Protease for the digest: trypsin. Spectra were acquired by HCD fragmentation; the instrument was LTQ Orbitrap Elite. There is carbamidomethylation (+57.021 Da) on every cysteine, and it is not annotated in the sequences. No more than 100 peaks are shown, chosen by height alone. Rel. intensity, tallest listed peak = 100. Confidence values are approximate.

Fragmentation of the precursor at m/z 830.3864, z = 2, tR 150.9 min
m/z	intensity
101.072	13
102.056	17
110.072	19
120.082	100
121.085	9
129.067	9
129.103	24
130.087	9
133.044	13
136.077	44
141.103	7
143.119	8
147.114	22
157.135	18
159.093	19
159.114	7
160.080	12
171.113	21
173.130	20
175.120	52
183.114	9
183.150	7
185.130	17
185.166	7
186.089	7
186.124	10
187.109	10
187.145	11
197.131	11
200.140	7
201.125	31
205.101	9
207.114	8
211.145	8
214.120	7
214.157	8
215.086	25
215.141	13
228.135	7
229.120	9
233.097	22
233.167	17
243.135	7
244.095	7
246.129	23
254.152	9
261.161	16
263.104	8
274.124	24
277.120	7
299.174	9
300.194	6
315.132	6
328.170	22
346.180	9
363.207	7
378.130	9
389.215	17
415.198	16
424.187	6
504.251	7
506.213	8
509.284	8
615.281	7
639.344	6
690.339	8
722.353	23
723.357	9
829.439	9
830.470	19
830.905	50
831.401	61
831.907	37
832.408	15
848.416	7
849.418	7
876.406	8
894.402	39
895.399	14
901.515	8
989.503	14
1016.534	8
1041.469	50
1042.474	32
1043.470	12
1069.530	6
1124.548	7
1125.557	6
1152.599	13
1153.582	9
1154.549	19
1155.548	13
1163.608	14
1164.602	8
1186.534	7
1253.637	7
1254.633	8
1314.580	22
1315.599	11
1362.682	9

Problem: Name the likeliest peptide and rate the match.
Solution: MTICIFGDAFDVDR
Estimated confidence: 0.99
Alternatives: none close

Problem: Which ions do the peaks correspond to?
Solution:
175.120	y1
389.215	y3
504.251	y4
722.353	y6
894.402	y8
1041.469	y9
1154.549	y10
1314.580	y11
233.097	b2
346.180	b3
506.213	b4
215.086	b2-H2O
328.170	b3-H2O
205.101	a2
244.095	int GDA
120.082	imm. F
133.044	imm. C(cam)
121.085	imm. F+i
723.357	y6+i
895.399	y8+i
1042.474	y9+i
1043.470	y9+2i
1155.548	y10+i

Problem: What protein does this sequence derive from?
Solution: Large ribosomal subunit protein uL1 (RPL10A, Q9UVJ4), residues 63 to 76.

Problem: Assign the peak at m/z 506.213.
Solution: The m/z 506.213 peak is b4, meaning the first 4 residues (MTIC), charge 1+.

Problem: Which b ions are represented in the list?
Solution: b2, b3 and b4.

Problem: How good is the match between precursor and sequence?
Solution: Computed m/z 830.3789, giving +9.0 ppm error.